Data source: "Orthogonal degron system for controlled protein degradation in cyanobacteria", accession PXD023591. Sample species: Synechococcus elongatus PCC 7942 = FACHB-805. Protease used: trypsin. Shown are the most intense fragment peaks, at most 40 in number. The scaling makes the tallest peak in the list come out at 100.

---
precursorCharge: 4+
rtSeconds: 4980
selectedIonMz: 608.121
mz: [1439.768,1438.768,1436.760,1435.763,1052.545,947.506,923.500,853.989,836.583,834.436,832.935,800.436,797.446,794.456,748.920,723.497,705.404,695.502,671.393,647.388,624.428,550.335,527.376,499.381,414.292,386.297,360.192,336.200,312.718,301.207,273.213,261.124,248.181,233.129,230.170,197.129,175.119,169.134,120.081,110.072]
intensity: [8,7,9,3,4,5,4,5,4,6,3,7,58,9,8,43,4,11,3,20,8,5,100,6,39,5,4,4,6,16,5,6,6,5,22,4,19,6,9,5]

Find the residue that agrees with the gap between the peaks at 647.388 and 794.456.
The gap amounts to 147.068; the matching residue is phenylalanine (F) at residue mass 147.068.

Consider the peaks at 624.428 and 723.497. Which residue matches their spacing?
Subtraction gives 99.069, which matches the residue mass of valine (V) (99.068).

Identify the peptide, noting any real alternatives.
(+229.16)-ALLPVLPSK(+229.16)EEFPYVIR
Confidence: 99%
Other possibilities: none in contention

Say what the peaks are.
{"immonium F": 120.08, "PV-CO internal": 169.13, "y1": 175.12, "PV internal": 197.13, "cleaved tag": 230.17, "PY-CO internal": 233.13, "PY internal": 261.12, "a1": 273.21, "b1": 301.21, "PYV internal": 360.19, "a2": 386.30, "b2": 414.29, "a3": 499.38, "b3": 527.38, "y4": 550.34, "b4": 624.43, "y5": 647.39, "PSK(+229.16)E internal": 671.39, "a5": 695.50, "y9 2+": 705.40, "b5": 723.50, "y10 2+": 748.92, "y6": 794.46, "y11 2+": 797.45, "PSK(+229.16)EE internal": 800.44, "b6": 836.58, "y12 2+": 853.99, "y7": 923.50, "PSK(+229.16)EEF internal": 947.51, "y8": 1052.55}

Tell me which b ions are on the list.
b1, b2, b3, b4, b5 and b6.

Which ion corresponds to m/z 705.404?
m/z 705.404 = y9 2+; the last 9 residues (KEEFPYVIR), charge 2+.